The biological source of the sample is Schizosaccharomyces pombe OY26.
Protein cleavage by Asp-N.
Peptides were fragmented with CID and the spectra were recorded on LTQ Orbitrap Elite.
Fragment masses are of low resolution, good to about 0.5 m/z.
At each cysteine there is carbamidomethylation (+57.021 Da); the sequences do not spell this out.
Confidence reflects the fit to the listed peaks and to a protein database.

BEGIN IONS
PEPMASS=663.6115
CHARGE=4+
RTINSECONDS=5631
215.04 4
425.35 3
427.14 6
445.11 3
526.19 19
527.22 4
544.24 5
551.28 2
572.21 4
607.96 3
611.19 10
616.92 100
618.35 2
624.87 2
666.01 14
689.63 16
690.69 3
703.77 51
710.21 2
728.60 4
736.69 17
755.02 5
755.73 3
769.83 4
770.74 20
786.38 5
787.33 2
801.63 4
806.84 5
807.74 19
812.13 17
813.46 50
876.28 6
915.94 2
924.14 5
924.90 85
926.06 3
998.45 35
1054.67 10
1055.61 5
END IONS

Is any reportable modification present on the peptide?
The answer is no.

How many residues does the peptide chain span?
22 residues in total.

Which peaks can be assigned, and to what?
607.96 is y10^2, 689.63 is y11^2 +Y, 755.02 is y12^2 +M, 812.13 is y13^2 +N, 876.28 is y14^2 +Q, 924.90 is y15^2 +P, 616.92 is y15^3, 998.45 is y16^2 +F, 666.01 is y16^3, 1054.67 is y17^2 +I, 703.77 is y17^3, 736.69 is y18^3 +V, 813.46 is y20^3 +ET, 215.04 is b2 +DV, 445.11 is b4 +ET, 544.24 is b5 +V, 427.14 is b4-18, 526.19 is b5-18, 527.22 is b5-18 isotope

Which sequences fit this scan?
  DVETVIFPQNMYLITTRQQVKK (firm, 99%)

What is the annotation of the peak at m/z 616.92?
The ion at m/z 616.92 is y15^3, corresponding to the last 15 residues (PQNMYLITTRQQVKK), charge 3+.

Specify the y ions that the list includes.
y10, y11, y12, y13, y14, y15, y16, y17, y18 and y20.

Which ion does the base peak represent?
The signal at m/z 616.92 corresponds to y15^3, namely the last 15 residues (PQNMYLITTRQQVKK), charge 3+.